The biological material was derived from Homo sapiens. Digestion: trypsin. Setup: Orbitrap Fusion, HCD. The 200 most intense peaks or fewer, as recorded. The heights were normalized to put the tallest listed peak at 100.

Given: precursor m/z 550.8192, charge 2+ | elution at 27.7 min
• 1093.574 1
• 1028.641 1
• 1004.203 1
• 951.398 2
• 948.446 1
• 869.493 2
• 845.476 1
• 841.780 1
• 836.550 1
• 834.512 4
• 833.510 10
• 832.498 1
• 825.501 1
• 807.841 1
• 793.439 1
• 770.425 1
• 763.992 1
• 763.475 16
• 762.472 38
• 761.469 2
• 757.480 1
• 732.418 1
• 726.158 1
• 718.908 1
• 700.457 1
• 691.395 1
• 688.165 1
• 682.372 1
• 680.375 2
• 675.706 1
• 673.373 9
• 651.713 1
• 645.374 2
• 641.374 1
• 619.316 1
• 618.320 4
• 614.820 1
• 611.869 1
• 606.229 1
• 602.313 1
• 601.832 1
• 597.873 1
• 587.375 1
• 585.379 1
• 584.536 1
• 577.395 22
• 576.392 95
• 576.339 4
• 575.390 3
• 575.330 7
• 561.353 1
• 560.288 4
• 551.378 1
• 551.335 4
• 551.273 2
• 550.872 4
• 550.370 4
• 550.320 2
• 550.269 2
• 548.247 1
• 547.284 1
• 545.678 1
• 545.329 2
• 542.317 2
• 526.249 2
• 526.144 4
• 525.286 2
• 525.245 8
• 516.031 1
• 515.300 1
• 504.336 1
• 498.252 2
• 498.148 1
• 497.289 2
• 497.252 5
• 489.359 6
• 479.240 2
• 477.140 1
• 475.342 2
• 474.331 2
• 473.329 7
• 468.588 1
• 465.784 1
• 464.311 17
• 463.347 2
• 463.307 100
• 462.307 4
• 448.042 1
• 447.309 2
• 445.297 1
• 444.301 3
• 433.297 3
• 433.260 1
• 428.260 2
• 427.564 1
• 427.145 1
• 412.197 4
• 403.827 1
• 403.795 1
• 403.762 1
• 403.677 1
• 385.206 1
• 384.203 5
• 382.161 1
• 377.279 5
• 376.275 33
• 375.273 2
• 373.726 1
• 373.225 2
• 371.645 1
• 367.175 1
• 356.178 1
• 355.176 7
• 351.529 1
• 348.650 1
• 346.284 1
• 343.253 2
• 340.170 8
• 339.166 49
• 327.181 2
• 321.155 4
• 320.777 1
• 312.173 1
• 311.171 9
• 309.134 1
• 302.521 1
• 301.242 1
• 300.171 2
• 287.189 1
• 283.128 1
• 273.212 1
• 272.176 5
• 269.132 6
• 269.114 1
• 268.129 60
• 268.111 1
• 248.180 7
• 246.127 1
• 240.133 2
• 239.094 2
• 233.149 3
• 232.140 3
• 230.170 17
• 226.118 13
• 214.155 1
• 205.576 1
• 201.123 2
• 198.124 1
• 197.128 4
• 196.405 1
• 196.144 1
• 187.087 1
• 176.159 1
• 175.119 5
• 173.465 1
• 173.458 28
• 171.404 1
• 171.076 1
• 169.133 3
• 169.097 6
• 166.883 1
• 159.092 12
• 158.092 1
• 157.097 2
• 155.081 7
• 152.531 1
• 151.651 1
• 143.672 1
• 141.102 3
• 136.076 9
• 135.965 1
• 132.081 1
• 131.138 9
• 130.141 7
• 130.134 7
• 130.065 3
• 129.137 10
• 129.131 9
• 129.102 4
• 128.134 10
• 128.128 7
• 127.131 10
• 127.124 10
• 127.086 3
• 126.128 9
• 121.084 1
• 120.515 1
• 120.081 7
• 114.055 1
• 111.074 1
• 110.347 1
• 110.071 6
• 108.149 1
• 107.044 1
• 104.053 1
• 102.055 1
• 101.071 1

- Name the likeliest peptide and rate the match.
  [Acetyl]-AGPAWISK[TMT6plex]
Conf.: 99%
Other possibilities: none

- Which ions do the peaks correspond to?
  376.275 is y1+, 463.307 is y2+, 576.392 is y3+, 762.472 is y4+, 833.510 is y5+, 465.784 is y6++, 114.055 is b1+, 171.076 is b2+, 268.129 is b3+, 339.166 is b4+, 525.245 is b5+, 445.297 is y2-H2O+, 373.225 is y4-NH3++, 321.155 is b4-H2O+, 240.133 is a3+, 311.171 is a4+, 497.252 is a5+, 127.086 is int(GP-CO), 141.102 is int(PA-CO), 155.081 is int(GP), 169.097 is int(PA), 201.123 is int(IS), 226.118 is int(GPA), 272.176 is int(WI-CO), 300.171 is int(WI), 355.176 is int(PAW), 412.197 is int(GPAW), 159.092 is immonium W, 230.170 is intact tag, 126.128 is tag reporter, 127.124 is tag reporter, 127.131 is tag reporter, 128.128 is tag reporter, 128.134 is tag reporter, 129.131 is tag reporter, 129.137 is tag reporter, 130.134 is tag reporter, 130.141 is tag reporter, 131.138 is tag reporter, 269.132 is b3+ 13C, 312.173 is a4+ 13C, 340.170 is b4+ 13C, 356.178 is int(PAW) 13C, 373.726 is y4-NH3++ 13C, 377.279 is y1+ 13C, 464.311 is y2+ 13C, 498.252 is a5+ 13C, 526.249 is b5+ 13C, 577.395 is y3+ 13C, 763.475 is y4+ 13C, 834.512 is y5+ 13C

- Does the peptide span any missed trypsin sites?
  Zero missed sites.

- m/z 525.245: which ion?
  The ion b5+ gives the peak at m/z 525.245; it corresponds to the first 5 residues (AGPAW), charge 1+.

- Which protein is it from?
  Isocitrate dehydrogenase [NAD] subunit alpha, mitochondrial (IDH3A, P50213), residues 2 to 9.